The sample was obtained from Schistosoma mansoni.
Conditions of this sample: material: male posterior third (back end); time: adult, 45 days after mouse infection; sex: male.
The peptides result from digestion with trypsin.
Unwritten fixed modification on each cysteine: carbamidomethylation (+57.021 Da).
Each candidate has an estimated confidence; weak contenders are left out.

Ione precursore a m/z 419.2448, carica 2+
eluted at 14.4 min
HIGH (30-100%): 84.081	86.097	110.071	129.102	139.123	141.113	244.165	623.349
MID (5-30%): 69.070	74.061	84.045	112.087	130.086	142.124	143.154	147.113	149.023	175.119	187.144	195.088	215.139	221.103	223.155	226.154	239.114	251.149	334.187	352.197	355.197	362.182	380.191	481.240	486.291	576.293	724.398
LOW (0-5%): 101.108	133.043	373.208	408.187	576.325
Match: ITHIEPK [70%] or LTHIEPK [30%]
The sequence fits with Ile and with Leu.
Matched peaks (first sequence):
Imm-T	74.06
Imm-E-H2O	84.05
Imm-K-NH3	84.08
Imm-L/I	86.10
Imm-K	101.11
Imm-H	110.07
y1-H2O	129.10
y1-NH3	130.09
y1	147.11
a2	187.14
b2	215.14
internal TH-H2O	221.10
internal HI-CO	223.16
y2-H2O	226.15
internal TH	239.11
y2	244.17
internal HI	251.15
b3-H2O	334.19
b3	352.20
y3-H2O	355.20
internal HIE-H2O	362.18
y3	373.21
internal HIE	380.19
internal THIE	481.24
y4	486.29
y5	623.35
y6	724.40